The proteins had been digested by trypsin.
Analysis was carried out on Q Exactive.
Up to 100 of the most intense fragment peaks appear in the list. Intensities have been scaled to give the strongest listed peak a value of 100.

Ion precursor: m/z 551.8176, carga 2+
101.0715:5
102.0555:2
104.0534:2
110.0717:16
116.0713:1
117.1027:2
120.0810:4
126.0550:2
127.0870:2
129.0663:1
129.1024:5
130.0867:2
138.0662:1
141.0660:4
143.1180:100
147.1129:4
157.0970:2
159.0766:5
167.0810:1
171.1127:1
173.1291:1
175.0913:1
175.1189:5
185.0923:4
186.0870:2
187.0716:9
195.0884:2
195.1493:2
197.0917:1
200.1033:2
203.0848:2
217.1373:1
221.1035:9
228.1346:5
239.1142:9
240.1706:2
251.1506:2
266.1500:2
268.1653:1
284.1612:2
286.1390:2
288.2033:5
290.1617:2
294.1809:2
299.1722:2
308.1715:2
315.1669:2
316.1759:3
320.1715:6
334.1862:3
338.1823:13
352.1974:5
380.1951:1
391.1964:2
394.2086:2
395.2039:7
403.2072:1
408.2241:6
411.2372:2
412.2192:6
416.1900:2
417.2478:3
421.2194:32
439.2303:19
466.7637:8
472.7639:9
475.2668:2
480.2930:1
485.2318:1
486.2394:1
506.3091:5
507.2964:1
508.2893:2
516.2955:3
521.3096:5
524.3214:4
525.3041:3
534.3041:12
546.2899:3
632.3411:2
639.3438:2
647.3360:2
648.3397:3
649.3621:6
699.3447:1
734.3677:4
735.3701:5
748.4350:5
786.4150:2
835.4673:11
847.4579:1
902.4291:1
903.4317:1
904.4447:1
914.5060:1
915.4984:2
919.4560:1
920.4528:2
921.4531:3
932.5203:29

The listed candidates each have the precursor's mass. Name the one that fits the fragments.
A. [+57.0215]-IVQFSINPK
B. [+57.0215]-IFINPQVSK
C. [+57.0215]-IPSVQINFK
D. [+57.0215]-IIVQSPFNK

Which one? C, [+57.0215]-IPSVQINFK.

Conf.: 90%
Fragment matches: a1 (143.1180) | y8 (932.5203) | y7 (835.4673) | y8++ (466.7637) | internal-PSVQ (412.2192) | y3 (408.2241) | y5 (649.3621) | imm Q (101.0715) | y1-H2O (129.1024) | y4 (521.3096) | y6 (748.4350) | imm F (120.0810) | y1 (147.1129) | internal-PSVQI (525.3041) | y2 (294.1809) | y5-NH3 (632.3411) | y8-NH3 (915.4984) | y1-NH3 (130.0867) | internal-PSV (284.1612) | a2 (240.1706) | internal-PSV-H2O (266.1500) | y3-NH3 (391.1964) | internal-PSVQIN (639.3438) | internal-SVQ (315.1669) | b1 (171.1127) | b2 (268.1653) | y8-H2O (914.5060)